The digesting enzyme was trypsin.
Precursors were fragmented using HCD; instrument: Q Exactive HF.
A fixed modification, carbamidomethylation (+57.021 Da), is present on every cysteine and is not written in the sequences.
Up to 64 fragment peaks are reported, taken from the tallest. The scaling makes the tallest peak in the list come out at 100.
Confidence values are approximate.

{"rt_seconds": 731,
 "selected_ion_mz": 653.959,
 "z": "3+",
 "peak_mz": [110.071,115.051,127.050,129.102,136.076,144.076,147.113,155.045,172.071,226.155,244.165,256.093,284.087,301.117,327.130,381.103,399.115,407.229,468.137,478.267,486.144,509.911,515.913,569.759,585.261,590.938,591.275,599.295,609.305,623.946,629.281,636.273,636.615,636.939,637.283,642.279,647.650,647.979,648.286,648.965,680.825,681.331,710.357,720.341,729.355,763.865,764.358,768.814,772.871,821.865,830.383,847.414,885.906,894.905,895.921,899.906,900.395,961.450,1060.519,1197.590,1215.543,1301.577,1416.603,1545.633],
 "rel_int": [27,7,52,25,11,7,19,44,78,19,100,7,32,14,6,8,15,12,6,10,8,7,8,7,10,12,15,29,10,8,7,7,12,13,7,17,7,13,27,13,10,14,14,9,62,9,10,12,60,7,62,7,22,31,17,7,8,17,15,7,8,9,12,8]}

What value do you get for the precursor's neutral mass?
Computed: 1958.855 Da. Method: (m/z − 1.00728) × 3.

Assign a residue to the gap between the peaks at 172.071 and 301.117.
The two peaks differ by 129.046; this matches glutamate (E), residue mass 129.043.

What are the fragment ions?
- y1 +K, 147.113
- y2 +P, 244.165
- y3 +Y, 407.229
- y4 +A, 478.267
- y5 +M, 609.305
- y6 +T, 710.357
- y7 +H, 847.414
- y8 +N, 961.450
- y9 +V, 1060.519
- y10 +H, 1197.590
- y10^2, 599.295
- y11^2 +Y, 680.825
- y12^2 +P, 729.355
- y13^2 +S, 772.871
- y14^2 +D, 830.383
- y15^2 +E, 894.905
- b2 +GN, 172.071
- b3 +E, 301.117
- y1-H2O, 129.102
- y2-H2O, 226.155
- y12-H2O^2, 720.341
- y13-H2O^2, 763.865
- y13-NH3^2, 764.358
- y14-NH3^2, 821.865
- y15-H2O^2, 885.906
- b2-NH3, 155.045
- b3-NH3, 284.087
- b4-NH3, 399.115
- b5-NH3, 486.144
- b14-NH3^2, 768.814
- a2, 144.076
- parent-NH3^3, 648.286
- H immonium, 110.071
- Y immonium, 136.076
- y11^2+i, 681.331

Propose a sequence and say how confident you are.
#1 GNEDSPYHVNHTMAYPK	0.99